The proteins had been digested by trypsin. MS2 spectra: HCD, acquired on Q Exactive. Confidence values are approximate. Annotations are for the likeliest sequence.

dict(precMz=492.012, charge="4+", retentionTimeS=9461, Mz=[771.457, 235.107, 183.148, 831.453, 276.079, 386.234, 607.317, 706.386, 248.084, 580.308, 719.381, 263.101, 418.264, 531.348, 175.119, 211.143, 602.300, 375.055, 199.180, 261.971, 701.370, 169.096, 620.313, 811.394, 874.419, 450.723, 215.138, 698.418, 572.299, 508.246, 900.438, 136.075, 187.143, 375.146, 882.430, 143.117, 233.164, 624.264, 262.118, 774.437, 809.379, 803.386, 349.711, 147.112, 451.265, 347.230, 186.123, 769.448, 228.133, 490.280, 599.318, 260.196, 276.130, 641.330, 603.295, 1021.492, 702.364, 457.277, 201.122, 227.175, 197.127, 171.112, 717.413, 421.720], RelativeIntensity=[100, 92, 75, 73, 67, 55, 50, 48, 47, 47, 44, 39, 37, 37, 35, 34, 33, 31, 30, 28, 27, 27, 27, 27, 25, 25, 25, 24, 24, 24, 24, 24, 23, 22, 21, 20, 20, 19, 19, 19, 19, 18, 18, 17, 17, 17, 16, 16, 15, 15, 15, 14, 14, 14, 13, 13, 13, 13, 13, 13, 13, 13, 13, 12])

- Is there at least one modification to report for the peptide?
  No modifications to list.

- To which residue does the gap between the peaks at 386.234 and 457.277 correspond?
  The match is alanine (A): gap 71.043, residue mass 71.037.

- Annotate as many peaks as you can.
  831.453: y9, 386.234: b4, 418.264: y4, 531.348: y5, 874.419: b10, 572.299: b6, 774.437: y8, 803.386: b9, 147.112: y1, 347.230: y3, 228.133: int IGG, 260.196: y2, 641.330: b7-H2O, 1021.492: b11, 457.277: b5, 201.122: y4-NH3++, 717.413: y7

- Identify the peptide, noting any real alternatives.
  KAVSADSSGAFIGGGELASLK
Posterior probability: 0.99
Alternatives: none in contention